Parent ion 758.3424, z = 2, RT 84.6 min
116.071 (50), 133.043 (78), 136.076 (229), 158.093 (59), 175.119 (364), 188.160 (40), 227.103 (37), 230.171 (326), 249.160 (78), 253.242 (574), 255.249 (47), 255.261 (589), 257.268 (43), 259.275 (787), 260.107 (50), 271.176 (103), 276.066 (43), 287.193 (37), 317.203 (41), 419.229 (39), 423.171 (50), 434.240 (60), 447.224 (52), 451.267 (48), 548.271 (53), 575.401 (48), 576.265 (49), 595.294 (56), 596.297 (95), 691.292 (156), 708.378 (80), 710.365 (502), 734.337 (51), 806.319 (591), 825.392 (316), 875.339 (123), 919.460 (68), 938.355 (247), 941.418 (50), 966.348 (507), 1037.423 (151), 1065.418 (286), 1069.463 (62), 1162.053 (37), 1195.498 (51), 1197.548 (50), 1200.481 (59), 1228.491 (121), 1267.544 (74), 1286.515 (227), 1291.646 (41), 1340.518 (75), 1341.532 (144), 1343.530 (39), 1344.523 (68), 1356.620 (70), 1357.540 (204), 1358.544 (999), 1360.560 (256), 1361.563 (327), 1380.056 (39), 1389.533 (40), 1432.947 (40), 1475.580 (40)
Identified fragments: immonium C(cam) (133.043), immonium Y (136.076), y1-NH3 (158.093), y1 (175.119), tag ion (230.171), y2-NH3 (271.176), b1 (287.193), a2 (419.229), int(C[Carbamidomethyl]VY) (423.171), y3-NH3 (434.240), b2 (447.224), y3 (451.267), a3 (548.271), b3 (576.265), b4 (691.292), y5 (710.365), b5 (806.319), y6 (825.392), a6 (938.355), b6 (966.348), a7 (1037.423), b7 (1065.418), y8 (1069.463), a8 (1200.481), b8 (1228.491)
Assignment: [TMT6plex]-GC[Carbamidomethyl]EDDC[Carbamidomethyl]VYLR (firm)
Elemental formula: C59[13C]4H99N16[15N]O22S2 | Matched intensity: 44% | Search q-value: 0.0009 | Observed mass: 1514.670 Da | Order taken from the database: none

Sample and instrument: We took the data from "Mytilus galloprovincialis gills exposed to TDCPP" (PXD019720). Organism of origin: Mytilus galloprovincialis. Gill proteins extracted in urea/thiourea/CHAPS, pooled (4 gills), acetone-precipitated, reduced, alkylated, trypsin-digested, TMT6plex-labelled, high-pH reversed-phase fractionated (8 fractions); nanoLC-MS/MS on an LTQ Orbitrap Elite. Experimental condition: run type: fraction series; material: gills; mixed conditions: control, solvent control (acetone) and TDCPP 10 µg/L at 7 and 28 days; extract: high pH reversed-phase peptide fraction; fraction: fraction 1. Proteins were digested with trypsin. The peptides were measured on LTQ Orbitrap Elite.